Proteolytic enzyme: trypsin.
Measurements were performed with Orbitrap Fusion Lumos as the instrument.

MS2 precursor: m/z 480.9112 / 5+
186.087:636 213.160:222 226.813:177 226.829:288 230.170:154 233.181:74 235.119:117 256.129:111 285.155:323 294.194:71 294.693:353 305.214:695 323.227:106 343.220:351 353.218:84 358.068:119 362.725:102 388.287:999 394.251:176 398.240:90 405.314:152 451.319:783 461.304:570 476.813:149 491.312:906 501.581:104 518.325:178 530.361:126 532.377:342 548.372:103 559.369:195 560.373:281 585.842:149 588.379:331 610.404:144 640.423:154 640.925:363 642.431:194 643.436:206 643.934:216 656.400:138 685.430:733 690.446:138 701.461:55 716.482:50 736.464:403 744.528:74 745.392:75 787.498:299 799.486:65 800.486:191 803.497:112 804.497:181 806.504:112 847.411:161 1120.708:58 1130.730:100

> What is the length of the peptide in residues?
14 residues long.

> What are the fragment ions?
y_1 +K(tmtpro) 451.319
y_2 +H 588.379
y_2 2+ 294.693
y_3 +P 685.430
y_3 2+ 343.220
y_4 2+ +K(tmtpro) 559.369
y_8 2+ 736.464
y_8 3+ 491.312
b_2 +GQ 186.087
b_3 +V 285.155
b_4 +L 398.240
internal PGT 256.129
internal GTVK(tmtpro) 690.446
internal VLVK(tmtpro) 744.528
internal PGTVK(tmtpro) 787.498
cleaved tag 305.214

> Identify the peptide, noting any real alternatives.
GQVLVK(tmtpro)PGTVK(tmtpro)PHK(tmtpro)
Est. probability: 99%

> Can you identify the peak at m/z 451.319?
The signal at m/z 451.319 is annotated y_1: the last residue (K), charge 1+.

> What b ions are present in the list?
b2, b3 and b4.

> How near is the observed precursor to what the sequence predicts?
Calculated m/z 480.9112 implies an error of -0.1 ppm.